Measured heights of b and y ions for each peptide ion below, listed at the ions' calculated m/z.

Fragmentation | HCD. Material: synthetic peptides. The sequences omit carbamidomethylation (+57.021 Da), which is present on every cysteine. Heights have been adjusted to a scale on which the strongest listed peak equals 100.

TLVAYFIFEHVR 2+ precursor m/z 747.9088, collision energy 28
(175.119, 10) (y1)
(215.139, 100) (b2)
(274.187, 7) (y2)
(314.207, 55) (b3)
(385.245, 33) (b4)
(400.724, 1) (y6++)
(411.246, 16) (y3)
(474.259, 7) (y7++)
(540.289, 16) (y4)
(548.308, 8) (b5)
(555.790, 18) (y8++)
(591.309, 29) (y9++)
(640.843, 52) (y10++)
(687.357, 50) (y5)
(695.376, 7) (b6)
(697.385, 4) (y11++)
(800.441, 47) (y6)
(808.460, 3) (b7)
(947.510, 80) (y7)
(1110.573, 63) (y8)
(1181.610, 70) (y9)
(1221.630, 2) (b10)
(1280.679, 32) (y10)
(1320.699, 2) (b11)

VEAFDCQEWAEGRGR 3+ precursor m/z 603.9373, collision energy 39
(175.119, 10) (y1)
(223.135, 3) (y4++)
(229.118, 84) (b2)
(232.140, 17) (y2)
(300.155, 11) (b3)
(323.175, 6) (y6++)
(416.215, 25) (y7++)
(445.263, 24) (y4)
(480.736, 9) (y8++)
(544.765, 10) (y9++)
(574.306, 5) (y5)
(624.781, 100) (y10++)
(645.343, 9) (y6)
(682.294, 45) (y11++)
(755.828, 33) (y12++)
(791.347, 84) (y13++)
(831.422, 12) (y7)
(855.868, 27) (y14++)
(960.465, 7) (y8)

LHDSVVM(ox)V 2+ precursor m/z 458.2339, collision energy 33
(118.086, 51) (y1)
(251.150, 55) (b2)
(265.122, 41) (y2)
(366.177, 20) (b3)
(453.209, 25) (b4)
(552.278, 98) (b5)
(651.346, 100) (b6)
(798.381, 17) (b7)

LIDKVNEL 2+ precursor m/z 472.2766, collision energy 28
(132.102, 22) (y1)
(227.175, 19) (b2)
(261.145, 2) (y2)
(342.202, 2) (b3)
(375.187, 4) (y3)
(406.729, 2) (b7++)
(415.735, 2) (y7++)
(470.297, 2) (b4)
(474.256, 3) (y4)
(569.366, 5) (b5)
(602.351, 5) (y5)
(683.409, 7) (b6)
(717.378, 100) (y6)
(812.451, 18) (b7)
(830.462, 29) (y7)

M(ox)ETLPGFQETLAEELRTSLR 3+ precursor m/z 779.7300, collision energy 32
(175.119, 3) (y1)
(277.085, 17) (b2)
(378.133, 13) (b3)
(491.217, 1) (b4)
(709.386, 2) (y12++)
(773.415, 3) (y13++)
(846.949, 2) (y14++)
(875.460, 6) (y15++)
(923.987, 100) (y16++)
(980.529, 13) (y17++)
(1031.052, 14) (y18++)
(1095.574, 2) (y19++)

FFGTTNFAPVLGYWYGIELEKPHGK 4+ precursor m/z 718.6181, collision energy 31
(147.113, 4) (y1)
(204.134, 9) (y2)
(295.144, 13) (b2)
(341.193, 10) (y3)
(352.166, 3) (b3)
(404.737, 2) (y7++)
(438.246, 58) (y4)
(453.213, 5) (b4)
(469.259, 4) (y8++)
(525.801, 3) (y9++)
(554.311, 14) (y10++)
(566.341, 25) (y5)
(635.843, 31) (y11++)
(662.688, 24) (y17+++)
(668.304, 46) (b6)
(695.383, 16) (y6)
(728.883, 27) (y12++)
(808.468, 22) (y7)
(810.414, 19) (y13++)
(815.372, 30) (b7)
(838.925, 72) (y14++)
(886.409, 21) (b8)
(895.467, 59) (y15++)
(937.510, 33) (y8)
(945.001, 13) (y16++)
(983.462, 2) (b9)
(993.528, 100) (y17++)
(1029.046, 6) (y18++)
(1050.594, 10) (y9)
(1082.531, 8) (b10)
(1102.581, 1) (y19++)
(1107.616, 46) (y10)
(1252.636, 3) (b12)
(1270.679, 27) (y11)
(1456.758, 13) (y12)
(1619.822, 3) (y13)
(1676.843, 5) (y14)
(1789.927, 2) (y15)

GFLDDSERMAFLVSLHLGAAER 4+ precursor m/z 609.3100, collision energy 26
(175.119, 1) (y1)
(205.097, 17) (b2)
(318.181, 5) (b3)
(377.204, 3) (y7++)
(438.251, 2) (y12+++)
(460.709, 1) (b8++)
(477.262, 2) (y9++)
(503.257, 6) (y5)
(526.796, 7) (y10++)
(561.748, 1) (b10++)
(583.338, 5) (y11++)
(616.341, 6) (y6)
(629.668, 7) (y17+++)
(656.872, 11) (y12++)
(668.011, 14) (y18+++)
(692.391, 1) (y13++)
(706.353, 61) (y19+++)
(744.048, 100) (y20+++)
(753.400, 5) (y7)
(953.516, 2) (y9)
(1122.488, 1) (b10)

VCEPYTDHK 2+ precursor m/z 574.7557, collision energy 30
(147.113, 3) (y1)
(260.106, 49) (b2)
(284.172, 23) (y2)
(380.685, 5) (y6++)
(389.149, 16) (b3)
(399.199, 4) (y3)
(500.246, 7) (y4)
(525.221, 23) (y8++)
(663.310, 6) (y5)
(760.362, 100) (y6)
(889.405, 39) (y7)
(1049.436, 14) (y8)

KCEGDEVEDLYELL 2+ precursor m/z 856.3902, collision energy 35
(132.102, 27) (y1)
(245.186, 57) (y2)
(289.133, 5) (b2)
(374.229, 3) (y3)
(409.671, 6) (b7++)
(418.175, 10) (b3)
(474.192, 9) (b8++)
(531.706, 33) (b9++)
(588.248, 7) (b10++)
(590.224, 18) (b5)
(719.266, 32) (b6)
(818.335, 44) (b7)
(947.378, 21) (b8)
(1062.404, 100) (b9)
(1175.489, 76) (b10)
(1338.552, 12) (b11)
(1467.594, 10) (b12)